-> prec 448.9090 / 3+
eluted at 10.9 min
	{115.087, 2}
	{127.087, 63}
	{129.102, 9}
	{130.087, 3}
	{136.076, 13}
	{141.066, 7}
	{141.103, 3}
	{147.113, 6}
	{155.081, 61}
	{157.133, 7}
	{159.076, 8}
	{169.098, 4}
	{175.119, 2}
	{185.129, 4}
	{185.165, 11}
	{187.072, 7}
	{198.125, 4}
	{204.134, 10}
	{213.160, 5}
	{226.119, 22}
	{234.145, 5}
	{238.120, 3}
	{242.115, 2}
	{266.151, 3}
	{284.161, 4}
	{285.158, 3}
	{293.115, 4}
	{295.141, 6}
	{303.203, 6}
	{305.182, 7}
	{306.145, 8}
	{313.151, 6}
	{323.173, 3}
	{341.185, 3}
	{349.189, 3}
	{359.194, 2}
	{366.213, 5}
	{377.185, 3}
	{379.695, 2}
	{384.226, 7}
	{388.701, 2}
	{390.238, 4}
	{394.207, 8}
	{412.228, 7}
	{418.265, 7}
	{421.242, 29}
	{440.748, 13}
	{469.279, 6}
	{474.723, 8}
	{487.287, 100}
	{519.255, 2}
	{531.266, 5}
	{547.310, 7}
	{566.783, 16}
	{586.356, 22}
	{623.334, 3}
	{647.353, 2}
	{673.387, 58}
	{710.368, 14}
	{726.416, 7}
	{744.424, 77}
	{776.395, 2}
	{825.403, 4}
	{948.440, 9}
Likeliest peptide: VLAIGDEKDQTR
Match probability: 0.90
Modifications: none; Elemental formula: C56H97N17O21; Theoretical neutral mass: 1343.7045 Da; Backbone bonds with an ion: 8 of 11; From protein: General transcription factor 3C polypeptide 1 (GTF3C1, Q12789); Residues: 1402-1413; Taxon: Homo sapiens; Order not fixed by the main ion series: G5-D6, D9-T11
Marked peaks: 175.119 (y1), 185.165 (a2), 213.160 (b2), 379.695 (y6-H2O^2), 388.701 (y6^2), 474.723 (y8^2), 519.255 (y4), 531.266 (y9^2), 566.783 (y10^2), 623.334 (y11^2), 647.353 (y5), 776.395 (y6), 948.440 (y8)

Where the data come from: The analysed material came from Homo sapiens. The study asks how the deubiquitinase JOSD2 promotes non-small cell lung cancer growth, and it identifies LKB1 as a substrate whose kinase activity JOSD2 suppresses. Conditions of this sample: material: cell lysate affinity pull-down. Digestion protease: trypsin. Fragment spectra were generated by HCD and measured on Q Exactive Plus.